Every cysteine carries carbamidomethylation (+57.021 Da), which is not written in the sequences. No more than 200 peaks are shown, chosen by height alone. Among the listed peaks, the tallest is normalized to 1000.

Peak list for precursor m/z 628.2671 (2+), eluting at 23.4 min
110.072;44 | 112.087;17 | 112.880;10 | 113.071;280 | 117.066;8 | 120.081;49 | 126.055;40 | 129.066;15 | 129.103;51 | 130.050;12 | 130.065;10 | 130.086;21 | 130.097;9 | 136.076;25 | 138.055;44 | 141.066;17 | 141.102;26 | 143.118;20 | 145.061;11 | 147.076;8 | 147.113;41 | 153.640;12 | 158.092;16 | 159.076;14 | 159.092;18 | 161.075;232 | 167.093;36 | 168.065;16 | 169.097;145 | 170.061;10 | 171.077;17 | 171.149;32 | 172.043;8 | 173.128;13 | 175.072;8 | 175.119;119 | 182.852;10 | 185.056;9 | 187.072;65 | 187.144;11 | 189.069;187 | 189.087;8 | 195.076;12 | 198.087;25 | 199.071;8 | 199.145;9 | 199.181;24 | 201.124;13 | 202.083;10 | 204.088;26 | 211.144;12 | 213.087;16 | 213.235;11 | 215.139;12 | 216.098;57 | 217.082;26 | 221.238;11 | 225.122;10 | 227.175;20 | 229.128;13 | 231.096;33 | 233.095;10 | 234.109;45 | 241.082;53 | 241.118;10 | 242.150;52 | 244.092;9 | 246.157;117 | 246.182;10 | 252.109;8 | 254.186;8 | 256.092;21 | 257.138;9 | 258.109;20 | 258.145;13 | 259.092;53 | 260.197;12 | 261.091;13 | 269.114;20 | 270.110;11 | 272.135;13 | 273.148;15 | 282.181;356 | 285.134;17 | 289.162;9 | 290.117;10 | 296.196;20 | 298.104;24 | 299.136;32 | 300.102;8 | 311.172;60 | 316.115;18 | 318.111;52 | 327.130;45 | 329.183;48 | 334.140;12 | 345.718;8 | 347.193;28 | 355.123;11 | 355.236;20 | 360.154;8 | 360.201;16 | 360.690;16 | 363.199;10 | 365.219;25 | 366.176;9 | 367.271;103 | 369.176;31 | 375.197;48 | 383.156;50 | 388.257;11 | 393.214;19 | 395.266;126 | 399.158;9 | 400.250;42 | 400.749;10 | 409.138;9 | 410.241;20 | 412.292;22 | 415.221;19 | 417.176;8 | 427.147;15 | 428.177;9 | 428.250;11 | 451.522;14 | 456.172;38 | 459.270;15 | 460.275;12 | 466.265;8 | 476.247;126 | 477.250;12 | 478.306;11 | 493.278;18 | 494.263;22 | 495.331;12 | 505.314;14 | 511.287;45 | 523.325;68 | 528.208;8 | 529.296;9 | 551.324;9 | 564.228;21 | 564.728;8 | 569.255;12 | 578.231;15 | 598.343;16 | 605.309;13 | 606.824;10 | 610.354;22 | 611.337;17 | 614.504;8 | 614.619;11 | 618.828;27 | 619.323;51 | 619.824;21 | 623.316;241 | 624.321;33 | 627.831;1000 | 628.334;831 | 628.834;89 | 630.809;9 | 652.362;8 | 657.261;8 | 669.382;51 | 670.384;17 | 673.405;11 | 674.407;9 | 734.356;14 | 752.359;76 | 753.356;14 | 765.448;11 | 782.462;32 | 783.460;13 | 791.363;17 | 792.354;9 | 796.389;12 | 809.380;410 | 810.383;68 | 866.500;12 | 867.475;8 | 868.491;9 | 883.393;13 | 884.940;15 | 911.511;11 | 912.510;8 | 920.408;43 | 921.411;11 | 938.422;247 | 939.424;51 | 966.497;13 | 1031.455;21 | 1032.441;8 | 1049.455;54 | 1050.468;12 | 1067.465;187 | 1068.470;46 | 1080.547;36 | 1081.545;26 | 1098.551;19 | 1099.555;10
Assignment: GMEEGEFTEAR
Probability correct: 99%
Chemical formula: C51H78N14O21S
Theoretical neutral mass: 1254.5187 Da
Share of listed intensity explained: 33%
Backbone bonds with an ion: 9 of 10
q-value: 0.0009
Neutral mass: 1254.520 Da
Termini: one end was not made by the enzyme
Residues the ladder does not order: G1-M2
Assigned peaks: 112.087 (Imm-R-NH3), 120.081 (Imm-F), 158.092 (y1-NH3), 159.076 (internal-EG-CO), 161.075 (a2), 175.119 (y1), 187.072 (internal-EG), 189.069 (b2), 213.087 (internal-TE-H2O), 229.128 (y2-NH3), 231.096 (internal-TE), 233.095 (internal-ME-CO), 241.082 (internal-EE-H2O), 246.157 (y2), 259.092 (internal-EE), 261.091 (internal-ME), 290.117 (a3), 298.104 (internal-EEG-H2O), 300.102 (b3-H2O), 316.115 (internal-EEG), 318.111 (b3), 334.140 (internal-GEF), 375.197 (y3), 476.247 (y4), 477.250 (y4 iso1), 605.309 (y5-H2O), 623.316 (y5), 624.321 (y5 iso1), 752.359 (y6), 753.356 (y6 iso1), 791.363 (y7-H2O), 792.354 (y7-NH3), 809.380 (y7), 810.383 (y7 iso1), 920.408 (y8-H2O), 921.411 (y8-H2O iso1), 938.422 (y8), 939.424 (y8 iso1), 1049.455 (y9-H2O), 1067.465 (y9), 1068.470 (y9 iso1)

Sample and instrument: Organism of origin: Saccharomyces cerevisiae. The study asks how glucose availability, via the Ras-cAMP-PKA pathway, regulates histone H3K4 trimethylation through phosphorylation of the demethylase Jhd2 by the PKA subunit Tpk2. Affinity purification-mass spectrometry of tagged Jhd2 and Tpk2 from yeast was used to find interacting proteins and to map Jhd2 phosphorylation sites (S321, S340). Yeast grown in YPD to OD600 1.0; bead-beater lysis; anti-FLAG or IgG bead pull-down of tagged bait; on-bead reduction, alkylation, trypsin digestion; C18 desalting; nanoLC (PepMap C18, 70 min gradient) on Q Exactive HF, DDA; Proteome Discoverer search with phosphosites. Experimental condition: material: affinity-purified protein complexes from cell lysate; medium: YPD rich medium; time: grown to OD600 1.0; extract: anti-FLAG or IgG bead affinity purification, on-bead trypsin digest. The proteins underwent trypsin digestion. MS/MS on Q Exactive HF, fragmentation by HCD.